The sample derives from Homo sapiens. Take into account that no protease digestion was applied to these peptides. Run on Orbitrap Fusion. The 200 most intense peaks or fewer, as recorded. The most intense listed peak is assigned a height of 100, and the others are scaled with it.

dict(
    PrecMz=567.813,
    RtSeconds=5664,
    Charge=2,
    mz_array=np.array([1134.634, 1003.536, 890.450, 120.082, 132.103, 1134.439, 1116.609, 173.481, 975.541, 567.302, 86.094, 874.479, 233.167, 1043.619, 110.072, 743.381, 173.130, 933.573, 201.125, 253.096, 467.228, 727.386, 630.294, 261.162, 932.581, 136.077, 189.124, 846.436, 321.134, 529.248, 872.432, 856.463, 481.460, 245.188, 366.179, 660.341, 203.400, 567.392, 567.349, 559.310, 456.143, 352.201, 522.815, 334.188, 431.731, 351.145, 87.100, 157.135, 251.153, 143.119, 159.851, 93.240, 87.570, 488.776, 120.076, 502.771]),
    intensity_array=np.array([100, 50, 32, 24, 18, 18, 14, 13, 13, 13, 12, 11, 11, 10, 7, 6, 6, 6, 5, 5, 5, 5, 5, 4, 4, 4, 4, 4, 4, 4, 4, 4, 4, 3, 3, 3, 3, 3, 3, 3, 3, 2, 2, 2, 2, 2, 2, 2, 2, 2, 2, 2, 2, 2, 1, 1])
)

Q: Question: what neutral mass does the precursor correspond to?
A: In daltons, 1133.611, from (m/z − 1.00728) × 2.

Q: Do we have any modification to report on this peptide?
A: Negative.

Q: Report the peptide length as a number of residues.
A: Peptide length = 9 residues.

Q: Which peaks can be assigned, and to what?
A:
immonium H 110.072
immonium F 120.082
y1+ 132.103
immonium Y 136.077
a2+ 233.167
y2+ 245.188
internal LH 251.153
internal HD 253.096
b2+ 261.162
internal TLH-H2O 334.188
internal TLH 352.201
internal LHD 366.179
internal TLHD 467.228
internal LHDY 529.248
precursor-NH3++ 559.310
y5+ 660.341
b6+ 727.386
y7-H2O+ 856.463
b7-H2O+ 872.432
y7+ 874.479
b7+ 890.450
a8+ 975.541
b8+ 1003.536
precursor+ 1134.634

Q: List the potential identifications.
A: FLTLHDYLL 98%

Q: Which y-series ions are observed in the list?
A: y1, y2, y5 and y7.

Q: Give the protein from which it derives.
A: RNA helicase aquarius (AQR, O60306), residues 459 to 467.